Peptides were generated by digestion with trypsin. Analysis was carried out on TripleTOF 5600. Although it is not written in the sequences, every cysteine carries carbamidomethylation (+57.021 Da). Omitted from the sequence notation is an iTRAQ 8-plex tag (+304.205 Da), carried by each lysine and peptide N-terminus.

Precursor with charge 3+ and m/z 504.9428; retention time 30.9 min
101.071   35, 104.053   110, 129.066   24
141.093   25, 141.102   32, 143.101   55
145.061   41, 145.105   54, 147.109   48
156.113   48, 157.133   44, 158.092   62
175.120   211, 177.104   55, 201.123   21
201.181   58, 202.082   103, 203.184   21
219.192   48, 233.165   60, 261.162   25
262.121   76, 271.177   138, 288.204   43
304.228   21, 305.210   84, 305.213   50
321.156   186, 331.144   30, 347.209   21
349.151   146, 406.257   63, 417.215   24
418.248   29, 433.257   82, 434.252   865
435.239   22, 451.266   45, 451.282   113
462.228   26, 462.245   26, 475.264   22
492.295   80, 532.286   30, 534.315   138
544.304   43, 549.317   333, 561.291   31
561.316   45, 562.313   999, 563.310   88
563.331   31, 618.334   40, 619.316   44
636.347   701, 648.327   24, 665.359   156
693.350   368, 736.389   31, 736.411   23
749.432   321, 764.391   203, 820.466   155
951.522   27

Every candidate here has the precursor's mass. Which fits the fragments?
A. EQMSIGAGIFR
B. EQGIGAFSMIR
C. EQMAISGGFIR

EQMAISGGFIR, labeled C. Matches (b and y ions) = 8 for A, 5 for B and 12 for C.

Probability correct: 99%
Peak labels: immonium Q 101.071 | immonium M 104.053 | internal SG 145.061 | y1-NH3+ 158.092 | y1+ 175.120 | internal IS 201.123 | internal SGG 202.082 | internal FI-CO 233.165 | internal FI 261.162 | internal GGF 262.121 | y2-NH3+ 271.177 | y2+ 288.204 | intact tag 305.213 | internal QMA 331.144 | internal SGGF 349.151 | a1+ 406.257 | y3-NH3+ 418.248 | b1+ 434.252 | y4-NH3+ 475.264 | y4+ 492.295 | y5-NH3+ 532.286 | a2+ 534.315 | b2-H2O+ 544.304 | y5+ 549.317 | b2+ 562.313 | y6-H2O+ 618.334 | y6-NH3+ 619.316 | y6+ 636.347 | a3+ 665.359 | b3+ 693.350 | y7+ 749.432 | b4+ 764.391 | y8+ 820.466 | y9+ 951.522